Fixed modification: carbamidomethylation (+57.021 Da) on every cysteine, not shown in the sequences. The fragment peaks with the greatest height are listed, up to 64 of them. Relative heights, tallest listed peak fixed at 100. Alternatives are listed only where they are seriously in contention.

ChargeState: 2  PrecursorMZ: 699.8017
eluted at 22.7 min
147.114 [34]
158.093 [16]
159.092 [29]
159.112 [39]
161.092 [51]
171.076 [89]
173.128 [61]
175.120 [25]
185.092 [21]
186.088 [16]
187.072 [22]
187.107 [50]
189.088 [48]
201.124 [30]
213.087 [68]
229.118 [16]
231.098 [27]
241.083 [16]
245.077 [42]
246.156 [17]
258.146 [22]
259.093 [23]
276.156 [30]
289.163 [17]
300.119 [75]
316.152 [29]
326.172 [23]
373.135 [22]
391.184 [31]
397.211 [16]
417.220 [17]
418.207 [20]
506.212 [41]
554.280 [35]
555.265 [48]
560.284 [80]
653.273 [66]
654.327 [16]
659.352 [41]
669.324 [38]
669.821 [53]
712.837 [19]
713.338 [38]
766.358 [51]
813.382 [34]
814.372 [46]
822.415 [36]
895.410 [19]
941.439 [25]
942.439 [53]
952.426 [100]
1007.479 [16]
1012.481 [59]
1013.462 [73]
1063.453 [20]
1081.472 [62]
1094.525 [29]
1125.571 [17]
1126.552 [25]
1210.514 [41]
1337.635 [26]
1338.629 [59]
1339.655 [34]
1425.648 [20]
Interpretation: STEEGELFDDEK (0.99)
Modifications: none
Error: +3.9 ppm
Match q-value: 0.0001
Observed mass: 1397.589 Da
Order not shown by the fragments: S1-T2
Explained peaks: 147.114: y1, 161.092: a2, 171.076: b2-H2O, 189.088: b2, 258.146: y2-H2O, 276.156: y2, 300.119: b3-H2O, 391.184: y3, 506.212: y4, 653.273: y5, 766.358: y6, 895.410: y7, 952.426: y8, 1063.453: y9-H2O, 1081.472: y9, 1210.514: y10
Probably mixed in: VSIDEQSPDIAQCVHENR, charge 3, m/z 699.66; its peaks: 175.120: y1, 187.107: b2, 289.163: y2, 418.207: y3, 555.265: y4, 1013.462: y8, 1126.552: y9, 1338.629: y11

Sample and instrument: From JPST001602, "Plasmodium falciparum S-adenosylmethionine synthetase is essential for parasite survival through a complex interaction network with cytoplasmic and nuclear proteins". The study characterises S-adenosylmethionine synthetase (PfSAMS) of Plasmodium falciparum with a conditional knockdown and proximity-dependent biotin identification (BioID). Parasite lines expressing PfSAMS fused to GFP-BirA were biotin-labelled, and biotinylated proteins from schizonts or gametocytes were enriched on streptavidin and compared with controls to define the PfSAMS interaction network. Sample conditions: organism: Plasmodium falciparum; strain: NF54; extract: streptavidin pull-down of biotinylated proteins; method: nanoLC-MS/MS Orbitrap Exploris 480 DDA positive mode. Proteins were subjected to digestion with trypsin. Precursor fragmentation: HCD.